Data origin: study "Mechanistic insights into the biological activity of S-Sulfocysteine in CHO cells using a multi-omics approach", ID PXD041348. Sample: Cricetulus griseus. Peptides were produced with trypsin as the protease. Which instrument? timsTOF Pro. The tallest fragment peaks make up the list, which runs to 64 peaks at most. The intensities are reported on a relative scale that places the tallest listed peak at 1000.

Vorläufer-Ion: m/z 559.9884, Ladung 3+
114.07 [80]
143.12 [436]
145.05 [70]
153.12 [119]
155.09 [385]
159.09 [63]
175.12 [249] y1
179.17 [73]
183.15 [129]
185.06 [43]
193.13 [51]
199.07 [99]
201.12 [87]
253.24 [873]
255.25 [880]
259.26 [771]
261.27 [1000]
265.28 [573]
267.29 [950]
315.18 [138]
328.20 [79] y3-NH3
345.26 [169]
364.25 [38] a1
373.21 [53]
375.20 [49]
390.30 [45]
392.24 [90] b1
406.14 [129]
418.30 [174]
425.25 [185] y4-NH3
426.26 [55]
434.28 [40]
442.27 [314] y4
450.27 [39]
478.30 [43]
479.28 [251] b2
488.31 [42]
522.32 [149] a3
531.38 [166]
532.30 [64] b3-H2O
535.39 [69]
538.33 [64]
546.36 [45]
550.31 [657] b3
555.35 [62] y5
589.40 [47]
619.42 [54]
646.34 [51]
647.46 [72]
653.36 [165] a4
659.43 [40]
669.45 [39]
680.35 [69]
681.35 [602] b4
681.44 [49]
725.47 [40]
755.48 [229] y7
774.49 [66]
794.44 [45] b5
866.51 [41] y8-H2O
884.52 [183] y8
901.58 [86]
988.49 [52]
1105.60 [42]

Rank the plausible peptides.
[TMTpro]-SSAMLESLLPGIR (confident, 99%)

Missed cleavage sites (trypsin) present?
Zero missed sites.

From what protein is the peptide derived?
Importin subunit beta-1 (H671_7g18578, A0A061HXH9), residues 507 to 519; number of other genes with the same peptide: 1.

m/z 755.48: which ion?
The signal at m/z 755.48 is annotated y7: the last 7 residues (SLLPGIR), charge 1+.